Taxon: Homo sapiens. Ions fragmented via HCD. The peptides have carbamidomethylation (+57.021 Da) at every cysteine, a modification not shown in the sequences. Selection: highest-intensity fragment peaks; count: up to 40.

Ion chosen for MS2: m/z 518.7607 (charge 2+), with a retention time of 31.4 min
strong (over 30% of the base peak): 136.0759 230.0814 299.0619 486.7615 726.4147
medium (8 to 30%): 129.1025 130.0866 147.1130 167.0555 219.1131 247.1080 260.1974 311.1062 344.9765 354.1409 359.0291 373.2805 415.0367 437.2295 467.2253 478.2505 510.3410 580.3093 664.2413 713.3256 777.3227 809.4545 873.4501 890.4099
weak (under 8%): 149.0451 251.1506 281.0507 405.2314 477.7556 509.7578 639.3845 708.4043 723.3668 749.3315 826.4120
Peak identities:
129.10  y1-18
130.09  y1-17
136.08  imm. Y
147.11  y1
247.11  b2-64
251.15  internal HL
260.20  y2
311.11  b2
354.14  internal SEH
373.28  y3
405.23  y7-64^2
437.23  y7^2
467.23  internal SEHL
486.76  precursor-64^2
509.76  precursor-18^2
510.34  y4
639.38  y5
664.24  b5
708.40  y6-18
713.33  b6-64
726.41  y6
749.33  a6
777.32  b6
809.45  y7-64
826.41  b7-64
873.45  y7
890.41  b7
Best candidate: YM(+15.99)SEHLLK
Reliability: 99%
Modifications: oxidation on M2
Monoisotopic mass: 1035.5059 Da
Precursor error: +0.9 ppm
Bond coverage: 7 of 7
Protein: Serine/threonine-protein kinase PLK1 (PLK1, P53350)
Protein positions: 485-492
Stretches of unproven order: none